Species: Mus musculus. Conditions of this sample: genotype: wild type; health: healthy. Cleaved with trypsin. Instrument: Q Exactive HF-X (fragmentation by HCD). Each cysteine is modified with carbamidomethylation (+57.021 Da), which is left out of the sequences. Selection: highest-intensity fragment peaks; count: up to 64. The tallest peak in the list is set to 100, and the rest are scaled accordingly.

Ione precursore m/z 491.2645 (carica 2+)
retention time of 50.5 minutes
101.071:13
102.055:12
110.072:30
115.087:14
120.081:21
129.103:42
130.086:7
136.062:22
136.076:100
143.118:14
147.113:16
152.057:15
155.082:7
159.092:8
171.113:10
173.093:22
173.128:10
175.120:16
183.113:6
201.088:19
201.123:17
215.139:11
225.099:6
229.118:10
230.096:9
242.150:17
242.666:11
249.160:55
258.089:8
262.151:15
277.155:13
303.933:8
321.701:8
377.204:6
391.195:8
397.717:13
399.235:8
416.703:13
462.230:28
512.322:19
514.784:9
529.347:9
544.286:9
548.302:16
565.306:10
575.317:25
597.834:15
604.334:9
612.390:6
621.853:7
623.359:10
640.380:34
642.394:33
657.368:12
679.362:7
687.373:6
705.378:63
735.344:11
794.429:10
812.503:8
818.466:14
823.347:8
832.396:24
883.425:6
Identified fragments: {"y1+": 147.113, "y3+": 377.204, "y5+": 604.334, "y6+": 705.378, "y7+": 818.466, "b2+": 277.155, "y1-H2O+": 129.103, "y1-NH3+": 130.086, "y6-H2O+": 687.373, "a2+": 249.160, "E immonium": 102.055, "Y immonium": 136.076}
Top candidate: YLTLNTEK (prob. 99%)
Modifications: none
Elemental formula: C44H72N10O15
Monoisotopic mass: 980.5179 Da
Precursor error: -3.5 ppm
Explained intensity: 33%
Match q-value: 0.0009
Protein: Cholinesterase (Bche, Q03311)
Protein positions: 529-536
Neutral mass: 980.514 Da